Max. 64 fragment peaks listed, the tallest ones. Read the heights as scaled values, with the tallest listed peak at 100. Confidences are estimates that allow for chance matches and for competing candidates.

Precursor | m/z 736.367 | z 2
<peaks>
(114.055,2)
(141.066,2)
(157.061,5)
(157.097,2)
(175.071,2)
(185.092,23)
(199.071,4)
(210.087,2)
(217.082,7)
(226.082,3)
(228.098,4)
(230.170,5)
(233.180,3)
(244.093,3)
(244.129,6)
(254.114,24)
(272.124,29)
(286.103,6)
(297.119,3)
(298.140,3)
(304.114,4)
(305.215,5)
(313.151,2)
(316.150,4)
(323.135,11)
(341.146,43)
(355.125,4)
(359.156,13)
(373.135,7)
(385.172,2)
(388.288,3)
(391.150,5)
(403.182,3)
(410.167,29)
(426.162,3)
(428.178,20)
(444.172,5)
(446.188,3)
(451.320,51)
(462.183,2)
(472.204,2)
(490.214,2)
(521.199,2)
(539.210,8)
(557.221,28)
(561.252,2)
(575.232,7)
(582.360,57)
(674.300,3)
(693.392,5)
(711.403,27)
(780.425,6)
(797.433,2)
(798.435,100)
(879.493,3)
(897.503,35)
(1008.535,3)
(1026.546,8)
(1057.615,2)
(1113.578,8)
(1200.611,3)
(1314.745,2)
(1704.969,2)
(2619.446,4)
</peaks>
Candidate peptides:
1) [Acetyl]-AASSSEVSEMK[TMTpro] | 99%
Modified residues: acetylation on the N-terminus and a TMTpro tag on K11 | Matched intensity: 81% | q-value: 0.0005 | Organism: Rattus norvegicus | Order not shown by the fragments: none
Ion assignments: y4 798.44 | y2 582.36 | y1 451.32 | b4-H2O 341.15 | y5 897.50 | b3 272.12 | b6-H2O 557.22 | y3 711.40 | b3-H2O 254.11 | b2 185.09 | b5-H2O 428.18 | b4 359.16 | y7 1113.58 | y6 1026.55 | b6 575.23 | internal SE 217.08 | a3 244.13 | y4-H2O 780.43 | internal SSE-H2O 286.10 | y3-H2O 693.39 | tag ion 305.22 | internal SS-H2O 157.06 | internal SE-H2O 199.07 | internal SSE 304.11 | internal SEV 316.15 | y8 1200.61 | b7 674.30 | b5 446.19 | y6-H2O 1008.54 | internal SSEV 403.18 | internal SEV-H2O 298.14 | y5-H2O 879.49 | a2 157.10 | internal SS 175.07 | b1 114.06

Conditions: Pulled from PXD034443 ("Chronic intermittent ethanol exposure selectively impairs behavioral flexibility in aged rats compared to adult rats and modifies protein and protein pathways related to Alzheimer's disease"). The specimen is from Rattus norvegicus. Experimental condition: material: hippocampus; time: aged (70 weeks old at start); tmt mix: ethanol gavage and water gavage rats; fraction: 5. Proteolysis: trypsin. Instrument = Q Exactive HF.